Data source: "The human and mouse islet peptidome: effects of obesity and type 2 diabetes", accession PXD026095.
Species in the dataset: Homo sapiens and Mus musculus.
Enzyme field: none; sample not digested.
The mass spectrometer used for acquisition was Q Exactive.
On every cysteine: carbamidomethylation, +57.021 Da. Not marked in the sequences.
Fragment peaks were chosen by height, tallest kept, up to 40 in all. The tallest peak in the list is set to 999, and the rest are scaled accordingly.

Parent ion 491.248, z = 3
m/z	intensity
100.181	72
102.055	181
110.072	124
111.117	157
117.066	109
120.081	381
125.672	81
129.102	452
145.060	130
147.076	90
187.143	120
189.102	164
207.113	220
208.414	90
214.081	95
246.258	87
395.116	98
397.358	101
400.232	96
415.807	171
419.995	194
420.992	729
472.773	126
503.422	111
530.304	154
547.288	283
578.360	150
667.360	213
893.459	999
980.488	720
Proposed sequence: GSSFLSPEHQRVQ (99%)
Modifications: none
Matched intensity: 52%
Bond coverage: 7 of 12
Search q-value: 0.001
Source protein: Appetite-regulating hormone (GHRL, Q9UBU3)
Residues: 24-36
Neutral mass: 1470.722 Da
Order not shown by the fragments: G1-S2, S3-F4, P7-E8, Q10-V12
Assignments: y1 = 147.076; y4 = 530.304; y5 = 667.360; y7 = 893.459; y8 = 980.488; y9++ = 547.288; b2 = 145.060; b3-H2O = 214.081; a2 = 117.066; imm. E = 102.055; imm. H = 110.072; imm. F = 120.081